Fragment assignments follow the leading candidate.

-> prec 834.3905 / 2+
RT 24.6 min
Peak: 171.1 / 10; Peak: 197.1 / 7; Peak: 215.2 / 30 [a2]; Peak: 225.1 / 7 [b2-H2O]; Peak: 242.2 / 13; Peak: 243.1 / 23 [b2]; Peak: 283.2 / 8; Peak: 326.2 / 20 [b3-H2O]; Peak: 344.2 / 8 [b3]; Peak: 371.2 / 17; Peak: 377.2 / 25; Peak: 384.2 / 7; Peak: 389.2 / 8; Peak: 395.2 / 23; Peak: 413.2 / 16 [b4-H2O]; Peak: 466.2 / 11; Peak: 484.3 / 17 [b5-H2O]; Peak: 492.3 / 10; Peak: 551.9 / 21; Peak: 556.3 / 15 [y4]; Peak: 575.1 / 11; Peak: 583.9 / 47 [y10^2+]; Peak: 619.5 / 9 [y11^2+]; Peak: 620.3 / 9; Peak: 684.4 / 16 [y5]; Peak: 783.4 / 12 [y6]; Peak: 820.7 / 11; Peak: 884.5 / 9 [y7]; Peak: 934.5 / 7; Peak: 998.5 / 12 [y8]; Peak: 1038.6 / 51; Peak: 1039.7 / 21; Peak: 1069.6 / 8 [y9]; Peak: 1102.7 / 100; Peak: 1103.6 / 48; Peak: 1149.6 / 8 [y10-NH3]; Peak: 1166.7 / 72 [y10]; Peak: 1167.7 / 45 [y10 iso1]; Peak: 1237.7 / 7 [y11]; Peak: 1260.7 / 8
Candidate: EITSAPANTVQSM[Oxidation]M[Oxidation]R, 0.99
Share of listed intensity explained: 47%
Backbone bonds with an ion: 10 of 14
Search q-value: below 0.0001
Source protein: Rhoptry metalloprotease toxolysin TLN1 (TLN1, S8G9G0)
Organism: Toxoplasma gondii
Measured neutral mass: 1666.766 Da
Residues the ladder does not order: E1-I2, S12-R15

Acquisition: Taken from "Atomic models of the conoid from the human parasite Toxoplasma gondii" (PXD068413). Sampled organism(s): Toxoplasma gondii. Peptides were produced with trypsin as the protease. MS/MS acquired on Orbitrap Eclipse. Fragment tolerance: 0.5 m/z.